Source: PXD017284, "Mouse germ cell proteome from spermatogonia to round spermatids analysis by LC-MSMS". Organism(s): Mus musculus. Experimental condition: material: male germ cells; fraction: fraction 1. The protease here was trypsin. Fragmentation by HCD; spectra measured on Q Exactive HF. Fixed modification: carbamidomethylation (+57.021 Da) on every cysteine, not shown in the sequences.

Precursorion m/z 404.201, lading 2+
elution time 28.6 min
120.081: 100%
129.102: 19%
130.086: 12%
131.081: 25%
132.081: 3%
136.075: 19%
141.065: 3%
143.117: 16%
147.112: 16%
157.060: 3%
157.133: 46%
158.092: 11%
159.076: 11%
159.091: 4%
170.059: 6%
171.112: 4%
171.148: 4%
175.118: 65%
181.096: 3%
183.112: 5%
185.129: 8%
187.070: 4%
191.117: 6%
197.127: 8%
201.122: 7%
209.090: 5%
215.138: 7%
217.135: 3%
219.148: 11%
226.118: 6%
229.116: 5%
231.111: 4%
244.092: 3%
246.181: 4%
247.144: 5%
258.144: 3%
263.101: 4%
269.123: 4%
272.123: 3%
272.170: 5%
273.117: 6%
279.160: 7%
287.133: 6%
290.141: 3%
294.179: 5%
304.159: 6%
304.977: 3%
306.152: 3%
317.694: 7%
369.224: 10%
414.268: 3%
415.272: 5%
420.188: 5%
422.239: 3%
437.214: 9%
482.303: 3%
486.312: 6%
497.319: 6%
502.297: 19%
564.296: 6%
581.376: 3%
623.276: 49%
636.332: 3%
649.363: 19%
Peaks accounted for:
175.118  y1
290.141  y2
437.214  y3
623.276  y5
185.129  b2
158.092  y1-NH3
273.117  y2-NH3
420.188  y3-NH3
157.133  a2
143.117  internal IG-CO
159.076  internal GE-CO
171.112  internal IG
187.070  internal GE
263.101  internal FD
120.081  Imm-F
Top hit: AIGEFDR, probable
Elemental formula: C35H54N10O12; Theoretical neutral mass: 806.3923 Da; Intensity explained: 50%; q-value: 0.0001